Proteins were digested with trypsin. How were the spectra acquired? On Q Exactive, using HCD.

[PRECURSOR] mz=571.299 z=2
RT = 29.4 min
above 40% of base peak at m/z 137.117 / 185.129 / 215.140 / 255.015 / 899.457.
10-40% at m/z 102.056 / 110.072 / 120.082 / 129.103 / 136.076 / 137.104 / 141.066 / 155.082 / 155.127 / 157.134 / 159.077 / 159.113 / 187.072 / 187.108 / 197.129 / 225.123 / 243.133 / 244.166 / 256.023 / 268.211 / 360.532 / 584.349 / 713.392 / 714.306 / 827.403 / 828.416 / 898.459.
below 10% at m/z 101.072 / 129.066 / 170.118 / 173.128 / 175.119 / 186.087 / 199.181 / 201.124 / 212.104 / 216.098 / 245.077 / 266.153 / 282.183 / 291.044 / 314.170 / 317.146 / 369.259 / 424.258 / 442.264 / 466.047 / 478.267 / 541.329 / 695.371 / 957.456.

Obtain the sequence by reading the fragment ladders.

For the precursor at m/z 571.299 in charge state 2+, the neutral mass is 1140.583 Da.

y series, C-terminal residue first, counted from water plus a proton (19.018):
y1 155.127: +136.109 = K(+8.01)
y2 268.211: +113.084 = L/I
y3 369.259: +101.048 = T
y5 584.349: +215.090 = a mass that would fit N + T, or Q + S
y6 713.392: +129.043 = E
y7 828.416: +115.024 = D
y8 899.457: +71.041 = A
Interval from the last y ion to the full peptide (MH+): 242.13 = a mass that would fit E + L/I, or K + N

With a proton (1.007) as the starting point, the b ladder from the N-terminus reads:
b2 243.133: +242.126 = a mass that would fit E + L/I, or K + N
b3 314.170: +71.037 = A

What the steps support is <gap 242.126>ADE<gap 215.090>TLK(+8); they leave the rest open. Any L could be I.

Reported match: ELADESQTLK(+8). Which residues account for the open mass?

The gap of 242.126 is EL, calculated 242.127.
The gap of 215.090 is SQ, calculated 215.091.
Total: 1140.575 Da calculated, 1140.583 Da from the precursor.

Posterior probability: 99%
Matched peaks: 101.07: imm. Q, 102.06: a1+, 137.12: y1-H2O+, 155.13: y1+, 215.14: a2+, 225.12: b2-H2O+, 243.13: b2+, 268.21: y2+, 314.17: b3+, 317.15: internal SQT, 369.26: y3+, 584.35: y5+, 713.39: y6+, 828.42: y7+, 899.46: y8+